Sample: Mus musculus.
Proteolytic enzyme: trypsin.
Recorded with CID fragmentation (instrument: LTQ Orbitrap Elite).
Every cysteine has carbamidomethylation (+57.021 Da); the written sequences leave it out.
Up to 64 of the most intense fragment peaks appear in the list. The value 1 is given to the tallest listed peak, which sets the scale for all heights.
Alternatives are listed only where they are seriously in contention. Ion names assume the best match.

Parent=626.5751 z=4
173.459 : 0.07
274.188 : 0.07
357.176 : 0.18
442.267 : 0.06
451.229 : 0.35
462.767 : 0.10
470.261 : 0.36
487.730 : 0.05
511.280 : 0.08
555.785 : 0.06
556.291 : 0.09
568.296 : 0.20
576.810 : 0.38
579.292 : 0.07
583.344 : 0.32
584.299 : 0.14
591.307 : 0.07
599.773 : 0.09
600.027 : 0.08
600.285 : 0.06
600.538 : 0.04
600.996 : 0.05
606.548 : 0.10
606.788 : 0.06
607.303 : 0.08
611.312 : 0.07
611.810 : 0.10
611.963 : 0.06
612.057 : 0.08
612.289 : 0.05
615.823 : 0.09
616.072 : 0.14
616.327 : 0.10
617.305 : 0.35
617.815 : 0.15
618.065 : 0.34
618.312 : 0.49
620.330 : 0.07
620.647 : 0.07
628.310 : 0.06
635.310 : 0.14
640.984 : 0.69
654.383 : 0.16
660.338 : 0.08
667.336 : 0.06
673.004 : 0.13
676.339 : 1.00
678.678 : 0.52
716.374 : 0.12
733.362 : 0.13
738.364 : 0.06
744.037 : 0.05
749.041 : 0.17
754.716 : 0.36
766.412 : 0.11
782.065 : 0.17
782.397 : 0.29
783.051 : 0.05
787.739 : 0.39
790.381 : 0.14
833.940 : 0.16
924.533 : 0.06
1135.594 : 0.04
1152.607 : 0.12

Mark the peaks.
| m/z | ion |
|---|---|
| 274.188 | y2 +VR |
| 555.785 | y9^2+ |
| 584.299 | y10^2+ +G |
| 676.339 | y12^2+ +PS |
| 451.229 | y12^3+ |
| 733.362 | y13^2+ +N |
| 790.381 | y14^2+ +N |
| 579.292 | y15^3+ +R |
| 617.305 | y16^3+ +N |
| 640.984 | y17^3+ +A |
| 678.678 | y18^3+ +L |
| 716.374 | y19^3+ +L |
| 754.716 | y20^3+ +D |
| 787.739 | y21^3+ +V |
| 357.176 | b3 +(+43.01)-VVD |
| 470.261 | b4 +L |
| 583.344 | b5 +L |
| 654.383 | b6 +A |
| 924.533 | b8 +NR |
| 462.767 | b8^2+ |
| 1152.607 | b10 +NN |
| 576.810 | b10^2+ |
| 744.037 | b20^3+ |
| 667.336 | y12-H2O^2+ |
| 511.280 | b9-NH3^2+ |
| 1135.594 | b10-NH3 |
| 568.296 | b10-NH3^2+ |
| 616.327 | b11-H2O^2+ |
| 660.338 | b12-NH3^2+ |
| 442.267 | a4 |

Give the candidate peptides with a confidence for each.
(+43.01)-VVDLLANRNNPSGPSHRTEEVR
Probability correct: 0.85
Alternative assignments: -

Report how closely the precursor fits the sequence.
Since the calculated m/z is 626.5745, the error works out to +1.0 ppm.